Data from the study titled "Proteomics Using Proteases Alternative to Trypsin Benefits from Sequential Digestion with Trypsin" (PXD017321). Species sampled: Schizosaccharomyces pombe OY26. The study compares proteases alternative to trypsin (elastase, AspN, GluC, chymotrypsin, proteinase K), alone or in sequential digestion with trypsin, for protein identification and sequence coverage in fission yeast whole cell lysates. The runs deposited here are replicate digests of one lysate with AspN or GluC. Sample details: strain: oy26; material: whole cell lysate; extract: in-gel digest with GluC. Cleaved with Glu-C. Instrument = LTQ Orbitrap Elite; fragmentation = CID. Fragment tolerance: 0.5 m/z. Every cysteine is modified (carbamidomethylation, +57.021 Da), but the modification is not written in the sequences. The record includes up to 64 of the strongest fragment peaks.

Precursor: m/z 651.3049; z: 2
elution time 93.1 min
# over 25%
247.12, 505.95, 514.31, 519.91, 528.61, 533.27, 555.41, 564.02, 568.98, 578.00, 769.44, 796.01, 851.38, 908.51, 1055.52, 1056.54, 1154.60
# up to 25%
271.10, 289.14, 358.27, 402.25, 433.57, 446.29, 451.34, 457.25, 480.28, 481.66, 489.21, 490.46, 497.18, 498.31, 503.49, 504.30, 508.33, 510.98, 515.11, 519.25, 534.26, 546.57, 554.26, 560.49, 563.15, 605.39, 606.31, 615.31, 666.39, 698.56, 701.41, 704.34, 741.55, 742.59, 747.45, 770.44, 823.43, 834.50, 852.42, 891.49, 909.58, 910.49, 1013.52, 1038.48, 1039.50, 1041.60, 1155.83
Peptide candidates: {"CKLMNGFGFVE": 0.99}
Modifications: only the fixed ones
Precursor mass error: +0.6 ppm
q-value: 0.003
Protein: Pre-mRNA-splicing factor srp2 (srp2, P78814)
Residues: 33-43
Taxon: Schizosaccharomyces pombe
Cleavage: one end was not made by the enzyme
Residues the ladder does not order: C1-K2, N5-G6
Ion assignments: {"y2": 247.12, "y4": 451.34, "y7": 769.44, "y9": 1013.52, "b2": 289.14, "b3": 402.25, "b4": 533.27, "b6": 704.34, "b7": 851.38, "b8": 908.51, "b9": 1055.52, "b10": 1154.60, "b10 2+": 578.00, "b2-H2O": 271.10, "b8-NH3": 891.49, "b9-NH3": 1038.48, "a7": 823.43, "b4 iso1": 534.26, "y7 iso1": 770.44, "b7 iso1": 852.42, "b8 iso1": 909.58, "b9-NH3 iso1": 1039.50, "b9 iso1": 1056.54}